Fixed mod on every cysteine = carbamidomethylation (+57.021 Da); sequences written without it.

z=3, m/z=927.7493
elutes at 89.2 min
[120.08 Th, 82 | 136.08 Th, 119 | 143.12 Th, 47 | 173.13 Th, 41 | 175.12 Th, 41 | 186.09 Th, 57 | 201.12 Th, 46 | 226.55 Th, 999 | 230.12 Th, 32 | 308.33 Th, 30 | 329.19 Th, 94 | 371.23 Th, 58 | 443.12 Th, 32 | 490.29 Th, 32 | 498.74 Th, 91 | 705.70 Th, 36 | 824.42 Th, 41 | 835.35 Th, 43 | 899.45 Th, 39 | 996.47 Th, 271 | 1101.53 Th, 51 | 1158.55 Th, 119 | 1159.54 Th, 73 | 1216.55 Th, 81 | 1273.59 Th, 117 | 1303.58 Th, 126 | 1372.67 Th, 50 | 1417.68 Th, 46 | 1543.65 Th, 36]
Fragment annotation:
175.12: y1 +R
996.47: y8
498.74: y8++
1216.55: y10 +GY
1303.58: y11 +S
186.09: b3 +GAG
120.08: imm. F
136.08: imm. Y
ID: GAGLGGWMNMENFISGYPGCEHQIR (prob. 0.90)
Modifications: only the fixed ones
Chemical formula: C120H177N35O36S3
Calculated monoisotopic mass: 2780.2258 Da
Explained intensity: 30%
Residues the ladder does not order: G1-G3, L4-I14, G16-Y17, P18-I24
Probable second peptide in the scan: SILGLVDGPDAQVFDGPR/2 at m/z 928.48, with b2 201.12, y3 329.19, b4 371.23, y10 1101.53, y11 1158.55, y12 1273.59

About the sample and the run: The sample was taken from Fomitopsis pinicola. Digestion was done with trypsin. The peptides were measured on Orbitrap Exploris 480.